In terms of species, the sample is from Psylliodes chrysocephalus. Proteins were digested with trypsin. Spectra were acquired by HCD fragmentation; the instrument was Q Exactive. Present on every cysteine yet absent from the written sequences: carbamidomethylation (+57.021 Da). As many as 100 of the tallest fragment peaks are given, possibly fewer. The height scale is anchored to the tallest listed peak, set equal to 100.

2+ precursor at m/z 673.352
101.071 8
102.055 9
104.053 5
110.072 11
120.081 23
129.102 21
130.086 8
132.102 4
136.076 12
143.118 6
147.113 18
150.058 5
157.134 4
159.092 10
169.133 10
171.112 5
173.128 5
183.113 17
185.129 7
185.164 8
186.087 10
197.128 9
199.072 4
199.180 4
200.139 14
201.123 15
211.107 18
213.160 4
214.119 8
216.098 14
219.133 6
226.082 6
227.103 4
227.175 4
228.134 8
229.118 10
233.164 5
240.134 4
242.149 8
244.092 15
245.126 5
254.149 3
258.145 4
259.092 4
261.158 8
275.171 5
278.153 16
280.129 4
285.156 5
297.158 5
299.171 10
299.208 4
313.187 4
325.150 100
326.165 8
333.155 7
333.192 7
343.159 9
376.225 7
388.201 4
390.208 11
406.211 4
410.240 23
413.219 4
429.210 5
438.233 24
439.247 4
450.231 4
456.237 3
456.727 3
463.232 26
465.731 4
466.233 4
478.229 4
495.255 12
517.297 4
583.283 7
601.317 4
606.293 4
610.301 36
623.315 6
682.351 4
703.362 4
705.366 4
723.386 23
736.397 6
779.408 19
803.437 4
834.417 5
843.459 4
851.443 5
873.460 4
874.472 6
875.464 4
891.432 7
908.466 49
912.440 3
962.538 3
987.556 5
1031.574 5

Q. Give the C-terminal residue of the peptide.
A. Lysine (K).

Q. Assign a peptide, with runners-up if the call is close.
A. {"[Gln->pyro-Glu]-QVNLGQIFGQMK": "confident"}

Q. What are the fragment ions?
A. {"Imm-Q": 101.071, "Imm-M": 104.053, "Imm-F": 120.081, "y1-H2O": 129.102, "y1-NH3": 130.086, "int. LG-CO": 143.118, "y1": 147.113, "int. LG": 171.112, "a2": 183.113, "int. GQ": 186.087, "int. NL-CO": 200.139, "b2": 211.107, "int. VN": 214.119, "int. NL": 228.134, "int. IF-CO": 233.164, "int. QI": 242.149, "int. IF": 261.158, "y2": 278.153, "int. NLG": 285.156, "a3": 297.158, "int. LGQ": 299.171, "b3": 325.150, "int. FGQ": 333.155, "y3-H2O": 388.201, "y3": 406.211, "a4": 410.240, "b4": 438.233, "y4": 463.232, "b5-NH3": 478.229, "b5": 495.255, "b6-NH3": 606.293, "y5": 610.301, "b6": 623.315, "y6": 723.386, "b7": 736.397, "y7-NH3": 834.417, "y7": 851.443, "y8-NH3": 891.432, "y8": 908.466}

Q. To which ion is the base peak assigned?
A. The peak at m/z 325.150 belongs to b3, i.e. the first 3 residues (QVN), charge 1+.